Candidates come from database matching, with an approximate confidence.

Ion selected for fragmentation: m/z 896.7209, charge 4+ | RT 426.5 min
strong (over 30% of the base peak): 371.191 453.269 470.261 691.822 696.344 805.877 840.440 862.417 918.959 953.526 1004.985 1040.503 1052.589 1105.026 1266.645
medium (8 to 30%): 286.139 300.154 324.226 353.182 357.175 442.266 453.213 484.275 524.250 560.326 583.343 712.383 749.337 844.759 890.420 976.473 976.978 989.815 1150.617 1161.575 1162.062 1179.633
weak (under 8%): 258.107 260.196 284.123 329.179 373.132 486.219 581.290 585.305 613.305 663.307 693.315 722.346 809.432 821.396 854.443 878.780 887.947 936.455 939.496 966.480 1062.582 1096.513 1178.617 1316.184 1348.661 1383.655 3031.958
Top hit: AVDALIEQLVPLLEAGDIIIDGGNSQYTDTQRR (confidence 0.99)
PTMs: none | Mass error: +0.4 ppm | Explained intensity: 80% | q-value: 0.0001 | Measured neutral mass: 3582.854 Da
Annotation: 560.326 (y4); 663.307 (y11++); 691.822 (y12++); 749.337 (y13++); 805.877 (y14++); 862.417 (y15++); 918.959 (y16++); 976.473 (y17++); 1004.985 (y18++); 1040.503 (y19++); 1105.026 (y20++); 1161.575 (y21++); 1266.645 (y23++); 844.759 (y23+++); 286.139 (b3); 357.175 (b4); 470.261 (b5); 583.343 (b6); 712.383 (b7); 840.440 (b8); 953.526 (b9); 1052.589 (b10); 1096.513 (y20-NH3++); 329.179 (a4); 442.266 (a5); 258.107 (EQ internal); 300.154 (DAL internal); 324.226 (PLL internal); 353.182 (IEQ-H2O internal); 371.191 (IEQ internal); 373.132 (EAGD internal); 453.269 (PLLE internal); 484.275 (LIEQ internal); 976.978 (y17++ 13C)

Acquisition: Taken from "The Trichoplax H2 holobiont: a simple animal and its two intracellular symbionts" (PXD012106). Sample organism: Trichoplax sp. H2. Sample details: material: whole animals. Digestion was done with trypsin. Mass spectrometer: Q Exactive. Fragmentation method: HCD.